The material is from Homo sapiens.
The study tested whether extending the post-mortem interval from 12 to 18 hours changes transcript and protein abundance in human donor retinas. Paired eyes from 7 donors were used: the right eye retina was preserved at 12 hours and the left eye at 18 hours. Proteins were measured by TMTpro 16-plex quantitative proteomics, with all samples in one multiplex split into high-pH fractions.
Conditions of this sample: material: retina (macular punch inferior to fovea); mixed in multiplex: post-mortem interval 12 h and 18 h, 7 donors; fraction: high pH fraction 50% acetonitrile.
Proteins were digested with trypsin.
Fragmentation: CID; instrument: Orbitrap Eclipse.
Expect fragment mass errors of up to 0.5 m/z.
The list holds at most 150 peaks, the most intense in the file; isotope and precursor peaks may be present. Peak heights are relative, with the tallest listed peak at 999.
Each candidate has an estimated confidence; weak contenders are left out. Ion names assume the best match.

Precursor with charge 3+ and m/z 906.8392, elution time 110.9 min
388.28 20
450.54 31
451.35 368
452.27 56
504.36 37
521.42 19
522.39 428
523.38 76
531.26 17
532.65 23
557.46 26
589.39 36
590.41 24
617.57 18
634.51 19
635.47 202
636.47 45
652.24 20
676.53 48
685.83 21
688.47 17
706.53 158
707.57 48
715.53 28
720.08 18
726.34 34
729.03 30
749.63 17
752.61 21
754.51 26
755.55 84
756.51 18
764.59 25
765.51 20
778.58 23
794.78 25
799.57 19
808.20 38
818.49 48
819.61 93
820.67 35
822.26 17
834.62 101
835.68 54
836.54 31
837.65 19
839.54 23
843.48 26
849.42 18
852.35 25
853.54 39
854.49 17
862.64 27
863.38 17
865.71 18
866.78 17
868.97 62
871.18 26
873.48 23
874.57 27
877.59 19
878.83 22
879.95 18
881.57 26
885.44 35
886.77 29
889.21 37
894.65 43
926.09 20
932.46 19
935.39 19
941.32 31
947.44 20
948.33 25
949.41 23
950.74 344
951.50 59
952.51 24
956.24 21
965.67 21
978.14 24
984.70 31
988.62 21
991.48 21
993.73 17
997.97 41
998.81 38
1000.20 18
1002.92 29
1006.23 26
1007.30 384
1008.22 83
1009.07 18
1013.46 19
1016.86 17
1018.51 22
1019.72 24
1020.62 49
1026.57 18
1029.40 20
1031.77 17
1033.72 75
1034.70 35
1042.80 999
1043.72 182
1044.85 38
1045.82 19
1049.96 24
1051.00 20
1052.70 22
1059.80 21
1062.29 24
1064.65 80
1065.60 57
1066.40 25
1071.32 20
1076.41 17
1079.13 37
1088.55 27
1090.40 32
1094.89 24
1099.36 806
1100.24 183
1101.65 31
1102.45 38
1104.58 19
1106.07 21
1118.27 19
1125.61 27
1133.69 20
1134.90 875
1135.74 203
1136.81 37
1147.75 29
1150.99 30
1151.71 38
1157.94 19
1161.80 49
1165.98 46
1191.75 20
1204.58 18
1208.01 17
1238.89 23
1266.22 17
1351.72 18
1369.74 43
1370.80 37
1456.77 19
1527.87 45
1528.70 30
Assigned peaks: y(1) (451.35) | y(1) 13C (452.27) | y(2)-H2O (504.36) | y(2) (522.39) | y(2) 13C (523.38) | b(3) (589.39) | y(3) (635.47) | y(3) 13C (636.47) | y(4) (706.53) | y(4) 13C (707.57) | b(12)-H2O^2 (755.55) | b(5) (818.49) | y(5) (819.61) | y(5) 13C (820.67) | b(14)-H2O^2 (834.62) | b(16)^2 (950.74) | b(6) (965.67) | b(17)^2 (1007.30) | y(7) (1033.72) | y(7) 13C (1034.70) | b(18)^2 (1042.80) | b(7) (1064.65) | b(19)^2 (1099.36) | b(20)^2 (1134.90) | b(8) (1151.71) | y(9) (1191.75) | b(10) (1369.74) | b(10) 13C (1370.80) | b(12) (1527.87) | b(12) 13C (1528.70)
Sequences that fit:
1. (tmtpro)-NAVTQFVSSMSASADVLALAK(tmtpro)	near certain
Elemental formula: C107[13C]14H202N26[15N]4O37S
Monoisotopic mass: 2717.4919 Da
Bond coverage: 13 of 20
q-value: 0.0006
Precursor neutral mass: 2717.496 Da
Residues whose order the peaks leave open: N1-V3, T4-Q5, S9-M10, S11-A12, S13-A14, D15-V16